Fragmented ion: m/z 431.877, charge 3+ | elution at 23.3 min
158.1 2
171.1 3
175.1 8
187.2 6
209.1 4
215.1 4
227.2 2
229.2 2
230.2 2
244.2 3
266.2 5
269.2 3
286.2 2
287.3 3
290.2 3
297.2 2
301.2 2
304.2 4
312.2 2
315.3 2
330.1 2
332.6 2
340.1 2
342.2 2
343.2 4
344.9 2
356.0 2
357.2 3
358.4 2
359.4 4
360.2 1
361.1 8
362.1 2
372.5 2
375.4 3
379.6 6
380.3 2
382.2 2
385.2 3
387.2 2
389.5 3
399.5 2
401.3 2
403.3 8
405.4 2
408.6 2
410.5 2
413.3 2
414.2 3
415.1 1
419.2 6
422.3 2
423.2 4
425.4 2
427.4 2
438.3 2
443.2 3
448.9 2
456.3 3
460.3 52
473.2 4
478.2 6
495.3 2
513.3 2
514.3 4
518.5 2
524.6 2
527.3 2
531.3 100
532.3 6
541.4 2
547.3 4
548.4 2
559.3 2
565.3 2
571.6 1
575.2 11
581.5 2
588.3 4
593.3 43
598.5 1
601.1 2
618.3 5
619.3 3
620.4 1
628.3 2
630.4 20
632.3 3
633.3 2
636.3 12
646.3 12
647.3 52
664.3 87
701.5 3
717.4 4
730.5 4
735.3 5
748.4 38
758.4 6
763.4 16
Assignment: HAGPDDAVAGVER [99%]
Calculated monoisotopic mass: 1292.6109 Da | Backbone bonds with an ion: 10 of 12 | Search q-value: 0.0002
Peaks accounted for:
- y1, 175.1
- b2, 209.1
- b3, 266.2
- y2-H2O, 286.2
- y2, 304.2
- b7++, 332.6
- b8++, 382.2
- y3-H2O, 385.2
- y3, 403.3
- y4, 460.3
- b5, 478.2
- y5, 531.3
- y5 isotope, 532.3
- b6-H2O, 575.2
- b6, 593.3
- y6, 630.4
- a7, 636.3
- b7-H2O, 646.3
- b7, 664.3
- y7, 701.5
- b8, 763.4

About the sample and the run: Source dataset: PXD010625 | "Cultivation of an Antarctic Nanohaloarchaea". Recorded for this sample: run type: fraction series; organism: Candidatus Nanohaloarchaeum antarcticus with Halorubrum lacusprofundi (enrichment co-culture); material: cells (whole cell protein extract); extract: SDS-PAGE gel slice, in-gel trypsin digest; fraction: gel slice 95-175 kDa. Digestion enzyme: trypsin. Acquisition instrument: Orbitrap Fusion Lumos. MS2 resolution: low (0.5 m/z tolerance).